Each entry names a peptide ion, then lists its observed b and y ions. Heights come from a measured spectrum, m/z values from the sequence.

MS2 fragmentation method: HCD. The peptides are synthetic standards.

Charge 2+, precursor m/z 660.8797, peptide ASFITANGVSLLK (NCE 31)
147.113 / 0.07 = y1
159.076 / 0.04 = b2
260.197 / 0.07 = y2
306.145 / 0.21 = b3
373.281 / 0.05 = y3
419.229 / 0.04 = b4
460.313 / 0.18 = y4
520.277 / 0.03 = b5
559.381 / 0.02 = y5
616.403 / 0.11 = y6
730.446 / 0.22 = y7
801.483 / 0.36 = y8
902.531 / 1.00 = y9
1015.615 / 0.24 = y10
1162.683 / 0.04 = y11

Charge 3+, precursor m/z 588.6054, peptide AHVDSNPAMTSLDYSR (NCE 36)
175.119 / 0.11 = y1
209.103 / 0.21 = b2
262.151 / 0.03 = y2
308.172 / 0.12 = b3
312.640 / 0.04 = b6 2+
361.167 / 0.11 = b7 2+
396.685 / 0.04 = b8 2+
423.199 / 0.08 = b4
425.214 / 0.34 = y3
510.231 / 0.06 = b5
540.241 / 0.22 = y4
624.274 / 1.00 = b6
653.325 / 0.17 = y5
721.326 / 0.03 = b7
740.357 / 0.28 = y6
792.363 / 0.16 = b8
841.405 / 0.38 = y7
923.404 / 0.02 = b9
972.445 / 0.39 = y8
1043.483 / 0.04 = y9

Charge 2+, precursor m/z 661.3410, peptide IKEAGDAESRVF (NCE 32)
166.086 / 0.01 = y1
242.186 / 0.17 = b2
371.229 / 0.17 = b3
421.256 / 0.01 = y3
442.266 / 0.03 = b4
499.287 / 0.01 = b5
508.288 / 0.16 = y4
529.267 / 0.03 = b10 2+
578.801 / 0.02 = b11 2+
604.799 / 0.53 = y11 2+
614.314 / 0.03 = b6
637.330 / 0.06 = y5
708.367 / 0.29 = y6
823.394 / 0.09 = y7
880.416 / 0.36 = y8
951.453 / 0.56 = y9
1080.496 / 1.00 = y10
1208.591 / 0.03 = y11

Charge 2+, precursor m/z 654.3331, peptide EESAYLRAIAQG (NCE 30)
204.098 / 0.59 = y2
259.092 / 0.58 = b2
275.135 / 0.52 = y3
346.124 / 0.16 = b3
417.162 / 0.07 = b4
460.727 / 0.08 = b8 2+
615.357 / 0.46 = y6
728.441 / 0.69 = y7
849.410 / 0.16 = b7
891.505 / 0.90 = y8
920.447 / 0.24 = b8
962.542 / 0.39 = y9
1033.531 / 0.72 = b9
1049.574 / 1.00 = y10
1104.568 / 0.75 = b10

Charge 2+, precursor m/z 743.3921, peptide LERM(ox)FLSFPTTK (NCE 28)
147.113 / 0.25 = y1
243.134 / 0.02 = b2
248.160 / 0.45 = y2
349.208 / 0.04 = y3
399.235 / 0.08 = b3
446.261 / 1.00 = y4
520.765 / 0.04 = b8 2+
546.270 / 0.03 = b4
593.329 / 0.16 = y5
619.816 / 0.02 = b10 2+
622.329 / 0.19 = y10 2+
670.339 / 0.02 = b11 2+
680.361 / 0.15 = y6
793.445 / 0.05 = y7
806.423 / 0.11 = b6
893.455 / 0.18 = b7
940.514 / 0.04 = y8
1040.523 / 0.82 = b8
1087.549 / 0.03 = y9
1238.624 / 0.16 = b10
1339.672 / 0.09 = b11

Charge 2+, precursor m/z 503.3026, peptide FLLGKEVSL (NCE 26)
132.102 / 0.09 = y1
219.134 / 0.15 = y2
261.160 / 0.52 = b2
373.226 / 0.05 = y7 2+
374.244 / 0.03 = b3
429.768 / 0.02 = y8 2+
437.755 / 0.01 = b8 2+
575.340 / 0.03 = y5
632.361 / 0.37 = y6
688.403 / 0.03 = b6
745.445 / 1.00 = y7
787.471 / 0.12 = b7
858.529 / 0.09 = y8
874.503 / 0.10 = b8

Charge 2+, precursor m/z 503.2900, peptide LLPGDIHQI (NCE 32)
132.102 / 0.09 = y1
227.175 / 0.16 = b2
260.160 / 0.07 = y2
390.206 / 1.00 = y7 2+
397.219 / 0.21 = y3
446.748 / 0.02 = y8 2+
510.303 / 0.08 = y4
625.330 / 0.05 = y5
682.352 / 0.27 = y6
746.420 / 0.02 = b7
779.405 / 0.67 = y7

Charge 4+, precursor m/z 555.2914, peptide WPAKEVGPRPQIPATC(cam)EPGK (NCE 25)
147.113 / 0.03 = y1
204.134 / 0.01 = y2
284.139 / 0.02 = b2
295.634 / 0.02 = y5 2+
301.187 / 0.12 = y3
346.158 / 0.08 = y6 2+
355.176 / 0.01 = b3
356.195 / 0.02 = b6 2+
416.228 / 0.16 = b11 3+
430.203 / 0.89 = y8 2+
453.923 / 0.07 = b12 3+
486.745 / 0.02 = y9 2+
509.953 / 0.02 = b14 3+
536.284 / 0.02 = y15 3+
590.260 / 0.13 = y5
623.838 / 0.81 = b11 2+
645.675 / 0.04 = y18 3+
678.026 / 0.40 = y19 3+
680.380 / 1.00 = b12 2+
691.308 / 0.26 = y6
711.382 / 0.03 = b6
725.877 / 0.07 = y13 2+
754.388 / 0.09 = y14 2+
762.345 / 0.16 = y7
764.425 / 0.13 = b14 2+
803.922 / 0.02 = y15 2+
814.949 / 0.02 = b15 2+
859.398 / 0.52 = y8
868.443 / 0.03 = y16 2+

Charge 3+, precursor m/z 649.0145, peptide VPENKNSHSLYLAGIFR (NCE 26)
175.119 / 0.10 = y1
197.128 / 0.24 = b2
322.187 / 0.05 = y2
326.171 / 0.10 = b3
435.271 / 0.05 = y3
453.725 / 0.38 = b8 2+
492.293 / 0.67 = y4
497.241 / 0.43 = b9 2+
553.783 / 0.62 = b10 2+
563.330 / 1.00 = y5
635.315 / 0.76 = b11 2+
676.414 / 0.86 = y6
689.367 / 0.10 = y12 2+
691.857 / 0.52 = b12 2+
727.375 / 0.29 = b13 2+
753.415 / 0.10 = y13 2+
755.886 / 0.10 = b14 2+
810.436 / 0.33 = y14 2+
839.477 / 0.95 = y7
874.958 / 0.62 = y15 2+
906.443 / 0.05 = b8
923.484 / 0.71 = y16 2+
952.561 / 0.33 = y8
1039.594 / 0.38 = y9